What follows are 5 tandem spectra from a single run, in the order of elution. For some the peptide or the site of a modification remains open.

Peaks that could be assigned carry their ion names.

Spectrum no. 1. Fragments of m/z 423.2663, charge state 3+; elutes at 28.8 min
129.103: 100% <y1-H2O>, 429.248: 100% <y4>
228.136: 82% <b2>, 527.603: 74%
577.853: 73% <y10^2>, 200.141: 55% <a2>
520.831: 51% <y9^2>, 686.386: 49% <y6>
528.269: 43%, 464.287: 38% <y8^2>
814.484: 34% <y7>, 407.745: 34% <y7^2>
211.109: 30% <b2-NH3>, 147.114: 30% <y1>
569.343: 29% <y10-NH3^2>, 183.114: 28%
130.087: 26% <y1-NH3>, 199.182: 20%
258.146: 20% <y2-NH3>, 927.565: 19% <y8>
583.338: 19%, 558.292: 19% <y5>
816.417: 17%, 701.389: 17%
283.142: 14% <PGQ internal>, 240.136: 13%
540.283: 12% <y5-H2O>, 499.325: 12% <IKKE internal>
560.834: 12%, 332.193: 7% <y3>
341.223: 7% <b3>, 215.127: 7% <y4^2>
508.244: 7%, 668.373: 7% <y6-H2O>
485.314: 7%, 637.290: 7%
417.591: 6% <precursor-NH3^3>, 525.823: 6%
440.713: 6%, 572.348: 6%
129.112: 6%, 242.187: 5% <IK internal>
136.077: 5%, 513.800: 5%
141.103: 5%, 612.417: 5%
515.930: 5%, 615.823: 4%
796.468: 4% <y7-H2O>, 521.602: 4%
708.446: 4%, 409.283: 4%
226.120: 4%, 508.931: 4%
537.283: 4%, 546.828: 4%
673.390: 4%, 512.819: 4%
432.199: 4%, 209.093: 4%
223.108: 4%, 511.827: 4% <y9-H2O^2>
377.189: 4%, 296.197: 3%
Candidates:
1. LNIIKKEPGQK (99%)
Calculated mass: 1266.7660 Da | Share of listed intensity explained: 70%

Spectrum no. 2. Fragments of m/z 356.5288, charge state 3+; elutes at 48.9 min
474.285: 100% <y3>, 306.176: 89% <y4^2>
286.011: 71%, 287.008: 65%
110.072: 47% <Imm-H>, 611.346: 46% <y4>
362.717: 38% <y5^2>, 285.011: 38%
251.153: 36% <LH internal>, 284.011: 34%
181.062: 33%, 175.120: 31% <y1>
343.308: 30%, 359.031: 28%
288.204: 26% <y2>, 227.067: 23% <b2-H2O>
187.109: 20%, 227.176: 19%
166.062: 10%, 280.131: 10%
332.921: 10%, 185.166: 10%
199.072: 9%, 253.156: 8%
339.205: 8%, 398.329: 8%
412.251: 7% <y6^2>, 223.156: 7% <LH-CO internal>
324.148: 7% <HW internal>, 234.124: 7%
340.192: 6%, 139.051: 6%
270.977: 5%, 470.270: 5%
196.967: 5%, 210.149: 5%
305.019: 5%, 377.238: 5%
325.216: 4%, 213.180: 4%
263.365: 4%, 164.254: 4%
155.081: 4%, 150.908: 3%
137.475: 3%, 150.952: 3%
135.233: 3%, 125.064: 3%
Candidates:
1. EDVLHWLR (99%)
Calculated mass: 1066.5560 Da | Share of listed intensity explained: 48%

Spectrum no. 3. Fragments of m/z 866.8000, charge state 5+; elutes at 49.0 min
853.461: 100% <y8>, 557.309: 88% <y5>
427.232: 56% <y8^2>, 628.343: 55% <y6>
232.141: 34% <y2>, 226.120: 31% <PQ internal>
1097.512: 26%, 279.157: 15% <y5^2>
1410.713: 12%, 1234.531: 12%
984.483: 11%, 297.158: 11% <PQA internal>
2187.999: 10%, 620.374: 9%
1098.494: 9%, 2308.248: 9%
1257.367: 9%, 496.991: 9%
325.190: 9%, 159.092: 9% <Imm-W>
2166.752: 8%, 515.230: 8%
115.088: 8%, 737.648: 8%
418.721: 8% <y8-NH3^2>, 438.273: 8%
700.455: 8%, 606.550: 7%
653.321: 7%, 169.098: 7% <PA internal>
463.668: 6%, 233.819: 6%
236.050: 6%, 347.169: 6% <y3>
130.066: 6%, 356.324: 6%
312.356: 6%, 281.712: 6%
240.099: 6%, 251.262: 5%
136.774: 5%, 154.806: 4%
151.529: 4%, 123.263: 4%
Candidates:
1. WTPGKEESLNLC(cam)HC(cam)AELGC(cam)RTQGVC(cam)SFPAMPQAPIDGR (60%)
2. something else (40%)

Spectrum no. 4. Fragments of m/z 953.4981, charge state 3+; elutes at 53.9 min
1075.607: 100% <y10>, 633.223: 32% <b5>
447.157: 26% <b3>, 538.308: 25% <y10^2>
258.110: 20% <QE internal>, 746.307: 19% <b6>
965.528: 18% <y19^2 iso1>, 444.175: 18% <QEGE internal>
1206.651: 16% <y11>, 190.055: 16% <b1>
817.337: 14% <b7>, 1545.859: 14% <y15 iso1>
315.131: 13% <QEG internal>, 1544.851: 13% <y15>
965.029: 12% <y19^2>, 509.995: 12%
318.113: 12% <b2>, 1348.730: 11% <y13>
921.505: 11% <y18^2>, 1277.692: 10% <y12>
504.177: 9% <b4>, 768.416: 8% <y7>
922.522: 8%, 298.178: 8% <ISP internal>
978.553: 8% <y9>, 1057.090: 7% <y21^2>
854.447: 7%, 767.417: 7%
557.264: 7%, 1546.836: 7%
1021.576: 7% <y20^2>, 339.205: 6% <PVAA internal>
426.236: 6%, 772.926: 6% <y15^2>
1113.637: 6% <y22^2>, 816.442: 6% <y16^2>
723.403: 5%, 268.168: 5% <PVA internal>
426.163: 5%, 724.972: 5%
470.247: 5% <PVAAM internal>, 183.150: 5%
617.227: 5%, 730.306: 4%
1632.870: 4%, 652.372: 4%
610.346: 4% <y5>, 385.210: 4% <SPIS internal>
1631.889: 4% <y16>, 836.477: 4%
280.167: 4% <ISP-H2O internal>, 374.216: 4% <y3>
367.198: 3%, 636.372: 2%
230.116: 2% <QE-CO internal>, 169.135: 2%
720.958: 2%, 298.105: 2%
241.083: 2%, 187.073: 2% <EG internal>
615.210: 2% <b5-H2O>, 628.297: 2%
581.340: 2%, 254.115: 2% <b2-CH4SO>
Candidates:
1. (ac)-M(ox)QEGELAISPISPVAAMPPLGTHVQAR (99%)
Calculated mass: 2857.4466 Da | Share of listed intensity explained: 82%

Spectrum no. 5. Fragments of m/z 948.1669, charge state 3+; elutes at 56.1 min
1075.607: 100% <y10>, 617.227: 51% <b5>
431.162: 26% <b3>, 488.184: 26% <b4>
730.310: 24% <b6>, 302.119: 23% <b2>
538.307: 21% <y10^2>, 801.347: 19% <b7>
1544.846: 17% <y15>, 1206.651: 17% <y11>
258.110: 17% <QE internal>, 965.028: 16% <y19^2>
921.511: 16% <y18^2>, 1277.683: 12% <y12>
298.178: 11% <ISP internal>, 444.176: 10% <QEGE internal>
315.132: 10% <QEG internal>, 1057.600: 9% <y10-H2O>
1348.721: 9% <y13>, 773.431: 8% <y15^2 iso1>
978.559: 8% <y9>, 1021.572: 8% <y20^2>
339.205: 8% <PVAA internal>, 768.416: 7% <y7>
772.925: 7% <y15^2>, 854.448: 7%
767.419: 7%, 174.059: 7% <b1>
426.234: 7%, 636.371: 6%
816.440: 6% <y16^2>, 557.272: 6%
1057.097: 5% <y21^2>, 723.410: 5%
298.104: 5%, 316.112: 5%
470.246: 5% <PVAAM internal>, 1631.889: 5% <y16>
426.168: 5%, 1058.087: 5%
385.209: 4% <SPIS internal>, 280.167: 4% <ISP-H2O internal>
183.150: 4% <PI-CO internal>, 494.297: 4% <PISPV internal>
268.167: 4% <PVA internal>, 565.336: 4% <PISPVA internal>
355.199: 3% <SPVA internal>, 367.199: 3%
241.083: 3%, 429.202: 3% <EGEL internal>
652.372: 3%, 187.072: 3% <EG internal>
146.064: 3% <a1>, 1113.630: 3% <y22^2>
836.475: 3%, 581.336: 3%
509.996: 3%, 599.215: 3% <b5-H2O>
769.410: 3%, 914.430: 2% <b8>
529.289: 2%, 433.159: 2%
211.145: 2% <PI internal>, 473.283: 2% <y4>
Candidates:
1. (ac)-MQEGELAISPISPVAAMPPLGTHVQAR (99%)
Calculated mass: 2841.4517 Da | Share of listed intensity explained: 87%

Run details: This one is from Homo sapiens. Enzyme: trypsin. MS2 fragmentation method: HCD.